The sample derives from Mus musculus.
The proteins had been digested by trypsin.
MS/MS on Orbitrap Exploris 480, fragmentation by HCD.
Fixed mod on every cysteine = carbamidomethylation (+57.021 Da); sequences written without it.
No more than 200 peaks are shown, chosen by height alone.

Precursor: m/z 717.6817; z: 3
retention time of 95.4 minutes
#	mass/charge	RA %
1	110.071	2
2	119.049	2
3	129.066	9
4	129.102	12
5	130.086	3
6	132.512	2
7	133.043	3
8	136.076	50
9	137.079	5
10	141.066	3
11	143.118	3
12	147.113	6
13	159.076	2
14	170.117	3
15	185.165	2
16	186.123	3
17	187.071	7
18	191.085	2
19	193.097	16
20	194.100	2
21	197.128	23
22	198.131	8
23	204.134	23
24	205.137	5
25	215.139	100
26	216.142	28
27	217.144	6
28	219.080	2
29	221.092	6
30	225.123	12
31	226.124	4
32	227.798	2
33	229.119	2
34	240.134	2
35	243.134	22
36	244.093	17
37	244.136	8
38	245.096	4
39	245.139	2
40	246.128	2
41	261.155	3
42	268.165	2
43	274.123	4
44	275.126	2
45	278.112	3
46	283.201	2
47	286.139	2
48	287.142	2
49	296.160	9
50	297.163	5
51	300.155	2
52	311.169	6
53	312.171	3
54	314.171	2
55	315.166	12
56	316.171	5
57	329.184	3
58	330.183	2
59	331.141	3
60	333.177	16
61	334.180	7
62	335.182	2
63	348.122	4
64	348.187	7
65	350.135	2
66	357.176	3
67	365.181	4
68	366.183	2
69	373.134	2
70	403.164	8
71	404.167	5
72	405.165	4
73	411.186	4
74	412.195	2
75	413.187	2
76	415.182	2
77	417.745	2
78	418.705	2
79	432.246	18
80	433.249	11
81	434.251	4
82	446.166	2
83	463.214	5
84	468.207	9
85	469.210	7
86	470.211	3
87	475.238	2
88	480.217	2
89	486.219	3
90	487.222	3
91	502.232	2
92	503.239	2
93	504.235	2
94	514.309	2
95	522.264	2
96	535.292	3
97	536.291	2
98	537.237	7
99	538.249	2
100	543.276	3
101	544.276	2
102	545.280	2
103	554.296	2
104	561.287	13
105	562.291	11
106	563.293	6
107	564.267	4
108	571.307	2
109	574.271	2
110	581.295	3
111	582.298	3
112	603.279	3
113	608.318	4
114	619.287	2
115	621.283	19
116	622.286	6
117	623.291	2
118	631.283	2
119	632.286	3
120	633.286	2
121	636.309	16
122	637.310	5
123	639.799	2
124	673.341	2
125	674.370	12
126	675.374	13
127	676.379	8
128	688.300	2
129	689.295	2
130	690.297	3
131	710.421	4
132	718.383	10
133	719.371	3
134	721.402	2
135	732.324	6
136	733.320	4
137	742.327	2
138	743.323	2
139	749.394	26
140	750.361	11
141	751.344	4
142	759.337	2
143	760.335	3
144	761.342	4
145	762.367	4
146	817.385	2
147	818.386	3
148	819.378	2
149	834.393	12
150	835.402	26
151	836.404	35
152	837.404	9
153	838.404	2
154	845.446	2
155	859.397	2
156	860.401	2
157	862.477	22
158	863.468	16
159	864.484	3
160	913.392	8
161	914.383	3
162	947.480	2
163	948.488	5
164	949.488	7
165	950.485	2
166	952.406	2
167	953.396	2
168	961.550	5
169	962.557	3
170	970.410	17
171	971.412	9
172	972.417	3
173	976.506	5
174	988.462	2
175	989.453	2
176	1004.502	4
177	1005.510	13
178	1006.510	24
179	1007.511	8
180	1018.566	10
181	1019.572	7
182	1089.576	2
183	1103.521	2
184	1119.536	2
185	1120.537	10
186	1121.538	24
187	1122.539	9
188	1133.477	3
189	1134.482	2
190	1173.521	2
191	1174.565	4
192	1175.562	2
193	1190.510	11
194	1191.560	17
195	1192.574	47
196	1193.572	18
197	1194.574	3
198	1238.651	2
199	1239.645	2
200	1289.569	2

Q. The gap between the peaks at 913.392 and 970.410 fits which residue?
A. The gap is 57.018, which matches glycine (G), residue mass 57.021.

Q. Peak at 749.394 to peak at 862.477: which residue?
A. Difference 113.083, in line with leucine or isoleucine (L/I) (residue mass 113.084).

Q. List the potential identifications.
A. NLDHGVLLVGYGYEGTDSNK - 0.99

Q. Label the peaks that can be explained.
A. 147.113: y1+, 261.155: y2+, 348.187: y3+, 463.214: y4+, 564.267: y5+, 621.283: y6+, 913.392: y8+, 970.410: y9+, 1133.477: y10+, 1289.569: y12+, 480.217: b4+, 537.237: b5+, 636.309: b6+, 749.394: b7+, 862.477: b8+, 961.550: b9+, 1018.566: b10+, 1238.651: b12+, 129.102: y1-H2O+, 130.086: y1-NH3+, 274.123: y5-NH3++, 952.406: y9-H2O+, 619.287: b6-NH3+, 845.446: b8-NH3+, 315.166: a3+, 608.318: a6+, 721.402: a7+, 278.112: internal-GYG, 350.135: internal-GYE, 110.071: imm. H, 136.076: imm. Y, 137.079: imm. Y isotope, 316.171: a3+ isotope, 622.286: y6+ isotope, 623.291: y6+ 2nd isotope, 637.310: b6+ isotope, 962.557: b9+ isotope, 971.412: y9+ isotope, 972.417: y9+ 2nd isotope, 1019.572: b10+ isotope, 1134.482: y10+ isotope, 1239.645: b12+ isotope
Likely interfering peptide: EIADGLCLEVEGK, charge 2, m/z 716.85; its peaks: 204.134: y2+, 243.134: b2+, 314.171: b3+, 333.177: y3+, 432.246: y4+, 486.219: b5+, 561.287: y5+, 674.370: y6+, 759.337: b7+, 947.480: y8+, 1004.502: y9+, 1119.536: y10+